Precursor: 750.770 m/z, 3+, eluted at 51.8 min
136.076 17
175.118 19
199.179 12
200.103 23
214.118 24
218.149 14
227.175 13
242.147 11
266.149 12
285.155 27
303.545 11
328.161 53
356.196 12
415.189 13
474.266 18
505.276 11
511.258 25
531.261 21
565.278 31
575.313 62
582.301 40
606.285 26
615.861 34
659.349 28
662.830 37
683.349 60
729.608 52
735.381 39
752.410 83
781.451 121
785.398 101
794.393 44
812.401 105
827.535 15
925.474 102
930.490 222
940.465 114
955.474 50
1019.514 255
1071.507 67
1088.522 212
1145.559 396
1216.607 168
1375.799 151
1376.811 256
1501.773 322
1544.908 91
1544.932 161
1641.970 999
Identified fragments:
175.118	y1
781.451	y7
1376.811	y13
1544.908	y15
1641.970	y16
200.103	b2
328.161	b3
266.149	int PAP
Proposed sequence: AQQLPAPPAPSIGLKPEVLPAR (confidence 90%)
Monoisotopic mass: 2249.2896 Da | Share of listed intensity explained: 33% | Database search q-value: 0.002 | Neutral mass: 2249.288 Da | Residues whose order the peaks leave open: A1-Q2, L4-A6, P8-A9, P10-K15, P16-A21

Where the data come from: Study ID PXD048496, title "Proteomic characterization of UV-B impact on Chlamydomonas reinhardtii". The analysed material came from Chlamydomonas reinhardtii. The sample: material: cells, membrane-enriched pellet; treatment: UV-B; time: 16 h; medium: High Salt Medium. The proteins had been digested by trypsin. Instrument for these spectra: Q Exactive HF.